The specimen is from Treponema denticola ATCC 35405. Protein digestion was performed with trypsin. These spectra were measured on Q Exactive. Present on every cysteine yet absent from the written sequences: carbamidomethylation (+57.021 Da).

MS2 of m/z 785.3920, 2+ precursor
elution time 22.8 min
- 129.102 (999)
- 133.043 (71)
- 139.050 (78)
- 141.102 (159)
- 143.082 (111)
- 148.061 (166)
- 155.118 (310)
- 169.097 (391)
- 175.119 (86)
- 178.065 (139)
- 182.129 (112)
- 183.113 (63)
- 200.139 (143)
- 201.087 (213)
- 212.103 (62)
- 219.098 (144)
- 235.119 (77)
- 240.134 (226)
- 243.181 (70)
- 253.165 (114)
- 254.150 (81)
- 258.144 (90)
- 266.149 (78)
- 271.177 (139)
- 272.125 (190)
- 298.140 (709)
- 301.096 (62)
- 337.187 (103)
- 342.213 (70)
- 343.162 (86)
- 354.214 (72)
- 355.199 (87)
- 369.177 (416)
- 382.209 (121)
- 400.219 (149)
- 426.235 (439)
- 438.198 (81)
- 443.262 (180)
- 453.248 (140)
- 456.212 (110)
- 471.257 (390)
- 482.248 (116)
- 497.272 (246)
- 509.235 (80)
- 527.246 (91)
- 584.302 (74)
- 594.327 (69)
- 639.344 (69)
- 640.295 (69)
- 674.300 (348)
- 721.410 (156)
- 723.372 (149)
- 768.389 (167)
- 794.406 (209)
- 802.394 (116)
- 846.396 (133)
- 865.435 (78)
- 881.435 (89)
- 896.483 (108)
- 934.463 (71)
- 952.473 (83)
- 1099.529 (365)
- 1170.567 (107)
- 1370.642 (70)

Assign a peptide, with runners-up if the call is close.
1. KAAEAPAEKPAEASAE - very high, 99%

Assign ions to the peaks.
y1: 148.06
b2-H2O: 182.13
b2-NH3: 183.11
b2: 200.14
y2-H2O: 201.09
y2: 219.10
internal APA: 240.13
a3: 243.18
b3-H2O: 253.17
b3-NH3: 254.15
b3: 271.18
internal AAE: 272.13
internal EAP: 298.14
internal EKP-H2O: 337.19
internal AAEA: 343.16
internal EKP: 355.20
internal AEAP: 369.18
b4-H2O: 382.21
b4: 400.22
internal PAEK: 426.24
a5: 443.26
b5-H2O: 453.25
internal PAEAS: 456.21
b5: 471.26
b10(2+): 497.27
internal PAEASA: 527.25
internal PAEKPA: 594.33
b7: 639.34
y7: 674.30
b8: 768.39
y8: 802.39
b9: 896.48
y11: 1099.53
y12: 1170.57
y14: 1370.64

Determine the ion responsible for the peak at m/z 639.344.
The ion observed at m/z 639.344 is b7. It represents the first 7 residues (KAAEAPA), charge 1+.

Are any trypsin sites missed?
After K1; 1 in total.

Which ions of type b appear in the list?
b2, b3, b4, b5, b7, b8, b9 and b10.

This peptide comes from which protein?
Uncharacterized protein (TDE_0793, Q73PK6), residues 56 to 71.